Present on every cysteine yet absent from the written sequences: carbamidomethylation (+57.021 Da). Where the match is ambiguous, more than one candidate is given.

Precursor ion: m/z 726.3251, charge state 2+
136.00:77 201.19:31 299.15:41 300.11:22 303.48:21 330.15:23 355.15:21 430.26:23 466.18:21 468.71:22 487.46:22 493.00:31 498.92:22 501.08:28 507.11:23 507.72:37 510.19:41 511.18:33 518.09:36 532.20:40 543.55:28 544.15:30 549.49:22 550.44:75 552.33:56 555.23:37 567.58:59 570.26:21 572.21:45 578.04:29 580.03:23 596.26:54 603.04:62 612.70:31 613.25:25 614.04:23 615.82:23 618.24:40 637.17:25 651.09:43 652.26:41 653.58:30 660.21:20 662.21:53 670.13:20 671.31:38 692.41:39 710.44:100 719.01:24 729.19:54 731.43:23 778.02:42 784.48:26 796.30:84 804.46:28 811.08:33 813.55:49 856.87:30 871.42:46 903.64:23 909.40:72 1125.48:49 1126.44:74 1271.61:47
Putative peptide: YYSEIAESGYNR
Probability: 90%
Modified residues: none
Formula: C64H90N16O23
Explained intensity: 12%
Backbone bonds with an ion: 4 of 11
Species: Trichodesmium erythraeum
Peak assignments:
596.26 y(5)
796.30 y(7)
909.40 y(8)
1125.48 y(10)
299.15 a(2)

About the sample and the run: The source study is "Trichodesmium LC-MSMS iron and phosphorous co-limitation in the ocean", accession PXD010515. The sample was taken from Trichodesmium erythraeum IMS101. Sample details: strain: IMS101. The peptides come from proteins digested with trypsin. Data acquired on Orbitrap Fusion. Fragments were measured at unit resolution, so match them within 0.5 m/z.